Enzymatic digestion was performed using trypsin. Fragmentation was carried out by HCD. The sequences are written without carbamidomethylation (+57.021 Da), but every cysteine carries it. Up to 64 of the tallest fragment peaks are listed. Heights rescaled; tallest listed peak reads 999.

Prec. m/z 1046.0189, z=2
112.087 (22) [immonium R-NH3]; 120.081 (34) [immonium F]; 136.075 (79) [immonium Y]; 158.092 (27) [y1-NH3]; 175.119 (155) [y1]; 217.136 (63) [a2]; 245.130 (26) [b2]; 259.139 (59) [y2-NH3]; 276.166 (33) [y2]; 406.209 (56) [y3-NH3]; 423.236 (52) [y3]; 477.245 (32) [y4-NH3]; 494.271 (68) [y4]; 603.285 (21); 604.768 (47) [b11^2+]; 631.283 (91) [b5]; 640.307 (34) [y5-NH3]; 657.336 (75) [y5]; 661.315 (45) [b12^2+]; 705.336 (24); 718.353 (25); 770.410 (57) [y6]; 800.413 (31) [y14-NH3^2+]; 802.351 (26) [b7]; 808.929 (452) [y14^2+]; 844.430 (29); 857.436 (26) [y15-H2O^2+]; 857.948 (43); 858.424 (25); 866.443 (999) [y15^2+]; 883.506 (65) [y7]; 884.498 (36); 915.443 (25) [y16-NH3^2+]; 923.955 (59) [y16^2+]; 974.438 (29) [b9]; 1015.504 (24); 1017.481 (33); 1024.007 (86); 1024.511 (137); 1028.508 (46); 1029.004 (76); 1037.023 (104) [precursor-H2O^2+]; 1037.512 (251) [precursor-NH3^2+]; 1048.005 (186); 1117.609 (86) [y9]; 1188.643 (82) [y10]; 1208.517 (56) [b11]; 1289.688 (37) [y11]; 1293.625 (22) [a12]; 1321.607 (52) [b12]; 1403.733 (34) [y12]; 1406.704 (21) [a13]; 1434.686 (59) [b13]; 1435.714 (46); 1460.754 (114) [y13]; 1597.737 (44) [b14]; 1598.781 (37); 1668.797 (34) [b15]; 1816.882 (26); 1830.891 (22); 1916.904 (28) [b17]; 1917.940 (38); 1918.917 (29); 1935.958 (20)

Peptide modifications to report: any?
No modification to report.

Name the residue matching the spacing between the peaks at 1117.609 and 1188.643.
Gap: 71.034 | Match: alanine (A) | Residue mass: 71.037

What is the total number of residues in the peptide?
The peptide is 18 residues long.

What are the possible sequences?
MLDDRGNTAAYLLYAFTR
Posterior probability: 99%

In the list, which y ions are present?
y1, y2, y3, y4, y5, y6, y7, y9, y10, y11, y12, y13, y14, y15 and y16.

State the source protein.
Arginine--tRNA ligase, cytoplasmic (RARS1, P54136), residues 523 to 540.

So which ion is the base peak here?
The identity of the m/z 866.443 peak is y15^2+: the last 15 residues (DRGNTAAYLLYAFTR), charge 2+.

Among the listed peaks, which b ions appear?
b2, b5, b7, b9, b11, b12, b13, b14, b15 and b17.